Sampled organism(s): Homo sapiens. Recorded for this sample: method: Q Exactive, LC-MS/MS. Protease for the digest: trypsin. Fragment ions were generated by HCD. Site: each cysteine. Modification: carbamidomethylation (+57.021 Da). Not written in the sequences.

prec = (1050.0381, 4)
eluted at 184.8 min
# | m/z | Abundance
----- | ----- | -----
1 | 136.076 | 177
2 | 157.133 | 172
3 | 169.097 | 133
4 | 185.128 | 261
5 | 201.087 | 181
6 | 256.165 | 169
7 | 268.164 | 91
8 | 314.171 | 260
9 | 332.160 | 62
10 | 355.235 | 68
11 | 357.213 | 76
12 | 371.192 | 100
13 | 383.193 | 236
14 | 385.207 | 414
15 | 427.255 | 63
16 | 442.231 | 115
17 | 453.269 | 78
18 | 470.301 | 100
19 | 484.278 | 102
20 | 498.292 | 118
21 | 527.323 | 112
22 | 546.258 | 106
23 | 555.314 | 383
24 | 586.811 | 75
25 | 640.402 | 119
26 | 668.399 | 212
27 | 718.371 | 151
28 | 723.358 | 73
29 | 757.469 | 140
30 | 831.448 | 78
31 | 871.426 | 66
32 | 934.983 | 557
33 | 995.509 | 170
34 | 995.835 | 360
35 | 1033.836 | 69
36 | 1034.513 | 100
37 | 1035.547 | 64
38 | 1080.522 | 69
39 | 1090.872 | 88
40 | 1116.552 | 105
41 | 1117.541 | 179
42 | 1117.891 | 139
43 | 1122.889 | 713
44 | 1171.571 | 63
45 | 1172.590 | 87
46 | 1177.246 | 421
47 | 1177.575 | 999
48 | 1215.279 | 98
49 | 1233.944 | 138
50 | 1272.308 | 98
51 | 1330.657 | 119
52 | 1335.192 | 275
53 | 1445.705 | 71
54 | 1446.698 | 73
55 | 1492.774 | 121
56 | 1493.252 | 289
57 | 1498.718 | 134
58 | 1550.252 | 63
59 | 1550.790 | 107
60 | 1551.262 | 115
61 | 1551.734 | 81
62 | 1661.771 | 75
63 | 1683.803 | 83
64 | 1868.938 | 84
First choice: AIAELGIYPAVDPLDSTSRIMDPNIVGSEHYDVARGVQK
Est. probability: 90%
Molecular formula: C184H294N50O60S
Monoisotopic mass: 4196.1212 Da
Error: +0.5 ppm
Share of listed intensity explained: 70%
Backbone bonds with an ion: 14 of 38
Protein match: ATP synthase F(1) complex subunit beta, mitochondrial (ATP5F1B, P06576)
Species: Homo sapiens
Precursor neutral mass: 4196.123 Da
Stretches of unproven order: A1-I2, P9-V11, P13-D22, P23-V26, G27-E29, Y31-D32, V33-K39
Fragment annotation: {"136.076": "immonium Y", "157.133": "a2", "169.097": "internal-PA", "185.128": "b2", "201.087": "internal-AE", "256.165": "b3", "268.164": "internal-PAV", "314.171": "internal-IAE", "332.160": "internal-YPA", "357.213": "y3-NH3", "371.192": "internal-AELG", "383.193": "internal-PAVD", "385.207": "b4", "427.255": "internal-IAEL", "498.292": "b5", "555.314": "b6", "586.811": "y10++", "640.402": "a7", "668.399": "b7", "723.358": "y13++", "757.469": "y7", "831.448": "b8", "934.983": "y17++", "995.509": "y27+++", "995.835": "y27+++ M+1", "1033.836": "y28+++", "1035.547": "y9", "1122.889": "y31+++", "1177.246": "y32+++", "1177.575": "y32+++ M+1", "1233.944": "y34+++", "1445.705": "y13", "1446.698": "y13 M+1", "1492.774": "y27++", "1550.252": "y28++", "1868.938": "y17"}